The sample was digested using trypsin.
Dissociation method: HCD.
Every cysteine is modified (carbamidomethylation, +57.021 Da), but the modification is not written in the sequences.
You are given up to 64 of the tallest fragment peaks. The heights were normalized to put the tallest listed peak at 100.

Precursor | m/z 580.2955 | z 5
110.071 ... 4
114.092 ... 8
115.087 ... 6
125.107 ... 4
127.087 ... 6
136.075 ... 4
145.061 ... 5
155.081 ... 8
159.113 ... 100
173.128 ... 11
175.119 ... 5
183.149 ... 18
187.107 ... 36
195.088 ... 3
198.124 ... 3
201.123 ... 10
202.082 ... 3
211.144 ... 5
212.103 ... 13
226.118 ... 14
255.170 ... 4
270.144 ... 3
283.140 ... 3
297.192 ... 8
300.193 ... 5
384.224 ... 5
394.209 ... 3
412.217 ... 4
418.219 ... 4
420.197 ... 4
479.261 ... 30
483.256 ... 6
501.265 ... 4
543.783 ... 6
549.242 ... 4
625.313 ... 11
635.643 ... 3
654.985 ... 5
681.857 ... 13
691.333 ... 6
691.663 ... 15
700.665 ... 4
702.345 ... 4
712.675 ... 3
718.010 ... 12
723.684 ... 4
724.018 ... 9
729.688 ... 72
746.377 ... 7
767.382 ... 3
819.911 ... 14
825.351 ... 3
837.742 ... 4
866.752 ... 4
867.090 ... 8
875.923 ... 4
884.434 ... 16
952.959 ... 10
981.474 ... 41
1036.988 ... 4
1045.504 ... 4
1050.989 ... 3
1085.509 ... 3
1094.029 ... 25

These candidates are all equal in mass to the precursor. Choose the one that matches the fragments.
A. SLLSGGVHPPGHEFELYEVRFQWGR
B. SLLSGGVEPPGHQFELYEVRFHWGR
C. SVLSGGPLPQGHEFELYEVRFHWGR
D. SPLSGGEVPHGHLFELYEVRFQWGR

C
Ion matches (b and y): 3 for A, 10 for B, 22 for C and 2 for D.

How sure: almost certain
Peak annotations:
m/z 159.113: a2
m/z 729.688: y17+++
m/z 981.474: y15++
m/z 187.107: b2
m/z 479.261: y7++
m/z 1094.029: y17++
m/z 183.149: internal PL-CO
m/z 884.434: y13++
m/z 226.118: internal PQ
m/z 819.911: y12++
m/z 212.103: internal GGP
m/z 681.857: y10++
m/z 173.128: internal LS-CO
m/z 625.313: y9++
m/z 952.959: y14++
m/z 201.123: internal LS
m/z 155.081: internal GP
m/z 867.090: y22+++ M+1
m/z 746.377: y11++
m/z 543.783: y8++
m/z 127.087: internal GP-CO
m/z 483.256: b6-H2O
m/z 145.061: internal SG
m/z 300.193: b3
m/z 211.144: internal PL
m/z 175.119: y1
m/z 702.345: y5
m/z 549.242: internal PQGHE
m/z 866.752: y22+++
m/z 501.265: b6
m/z 420.197: internal PQGH
m/z 136.075: imm. Y
m/z 1045.504: y16++
m/z 837.742: y21+++
m/z 875.923: y13-NH3++
m/z 1036.988: y16-NH3++
m/z 418.219: y3
m/z 110.071: imm. H
m/z 202.082: internal SGG
m/z 198.124: internal PQ-CO
m/z 283.140: internal PQG
m/z 195.088: internal GH
m/z 1085.509: y17-NH3++
m/z 635.643: y14+++
m/z 767.382: y18+++